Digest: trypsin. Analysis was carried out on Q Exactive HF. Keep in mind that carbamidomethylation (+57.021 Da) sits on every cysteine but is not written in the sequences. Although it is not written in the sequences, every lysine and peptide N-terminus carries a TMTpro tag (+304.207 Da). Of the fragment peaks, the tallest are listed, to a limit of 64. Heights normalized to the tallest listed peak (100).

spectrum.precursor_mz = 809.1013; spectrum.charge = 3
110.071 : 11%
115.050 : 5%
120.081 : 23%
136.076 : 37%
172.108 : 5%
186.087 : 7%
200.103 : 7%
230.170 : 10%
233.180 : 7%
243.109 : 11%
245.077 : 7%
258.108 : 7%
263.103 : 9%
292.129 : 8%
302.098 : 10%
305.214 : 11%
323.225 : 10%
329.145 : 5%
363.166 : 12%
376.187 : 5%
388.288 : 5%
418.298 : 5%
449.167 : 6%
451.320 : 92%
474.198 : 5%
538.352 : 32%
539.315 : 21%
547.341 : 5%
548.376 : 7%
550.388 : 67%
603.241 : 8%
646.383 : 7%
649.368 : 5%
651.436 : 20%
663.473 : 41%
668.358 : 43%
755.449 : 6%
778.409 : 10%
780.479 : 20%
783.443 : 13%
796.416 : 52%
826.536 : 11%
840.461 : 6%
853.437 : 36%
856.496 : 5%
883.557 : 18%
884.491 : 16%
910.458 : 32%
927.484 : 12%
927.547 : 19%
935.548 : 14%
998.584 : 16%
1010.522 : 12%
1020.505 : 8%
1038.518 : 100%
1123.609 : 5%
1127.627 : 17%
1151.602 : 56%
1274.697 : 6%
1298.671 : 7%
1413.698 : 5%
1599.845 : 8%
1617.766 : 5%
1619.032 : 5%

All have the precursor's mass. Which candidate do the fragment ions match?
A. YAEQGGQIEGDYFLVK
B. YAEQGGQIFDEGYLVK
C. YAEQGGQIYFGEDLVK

B, namely YAEQGGQIFDEGYLVK. Looking at matched b and y ions, we get 11 for A, 16 for B and 11 for C.

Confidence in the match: 0.99
Explained peaks: [(1038.518, "b7"), (451.320, "y1"), (550.388, "y2"), (1151.602, "b8"), (796.416, "b4"), (668.358, "b3"), (663.473, "y3"), (136.076, "immonium Y"), (853.437, "b5"), (910.458, "b6"), (120.081, "immonium F"), (539.315, "b2"), (883.557, "y5"), (1127.627, "y7"), (1010.522, "a7"), (826.536, "y4"), (305.214, "cleaved tag"), (243.109, "internal QGG"), (778.409, "b4-18"), (302.098, "internal DEG"), (263.103, "internal FD"), (1020.505, "b7-18"), (245.077, "internal DE"), (1298.671, "b9"), (186.087, "internal QG"), (258.108, "internal EQ"), (1274.697, "y8"), (449.167, "internal FDEG"), (1123.609, "a8"), (329.145, "internal AEQ"), (115.050, "internal GG"), (1413.698, "b10"), (376.187, "internal IFD")]